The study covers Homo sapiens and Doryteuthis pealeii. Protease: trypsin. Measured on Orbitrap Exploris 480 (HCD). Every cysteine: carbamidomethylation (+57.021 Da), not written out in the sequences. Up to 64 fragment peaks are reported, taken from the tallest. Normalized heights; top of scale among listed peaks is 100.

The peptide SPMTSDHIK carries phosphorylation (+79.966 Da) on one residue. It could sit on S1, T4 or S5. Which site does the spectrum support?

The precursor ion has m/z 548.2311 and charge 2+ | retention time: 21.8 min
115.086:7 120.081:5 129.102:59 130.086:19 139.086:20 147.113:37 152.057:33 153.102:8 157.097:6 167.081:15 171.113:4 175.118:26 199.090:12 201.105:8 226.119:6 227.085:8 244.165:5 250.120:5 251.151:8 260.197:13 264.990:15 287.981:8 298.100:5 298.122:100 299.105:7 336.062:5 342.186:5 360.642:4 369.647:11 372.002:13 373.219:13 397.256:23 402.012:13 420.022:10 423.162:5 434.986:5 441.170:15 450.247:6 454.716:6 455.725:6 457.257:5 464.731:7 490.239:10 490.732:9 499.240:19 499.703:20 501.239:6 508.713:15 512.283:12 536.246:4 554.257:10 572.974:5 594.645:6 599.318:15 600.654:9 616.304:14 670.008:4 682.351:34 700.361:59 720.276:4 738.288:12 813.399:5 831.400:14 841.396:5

The assignment to S1 agrees with y8^2+ at 464.731, y6 at 700.361 and y7 at 831.400, while the assignment to T4 does not. The evidence from y5 at 599.318, y6 at 700.361 and y7 at 831.400 fits S1 and not S5. The answer is S1, corresponding to S[Phospho]PMTSDHIK.

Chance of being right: 99%
Ions assigned:
  129.102 y1-H2O
  130.086 y1-NH3
  147.113 y1
  167.081 b2-H3PO4
  251.151 internal HI
  260.197 y2
  298.122 b3-H3PO4
  369.647 b7-H3PO4^2+
  397.256 y3
  441.170 internal TSDH
  455.725 y8-H2O^2+
  464.731 y8^2+
  499.240 p-H3PO4^2+
  512.283 y4
  599.318 y5
  682.351 y6-H2O
  700.361 y6
  738.288 b7-H3PO4
  813.399 y7-H2O
  831.400 y7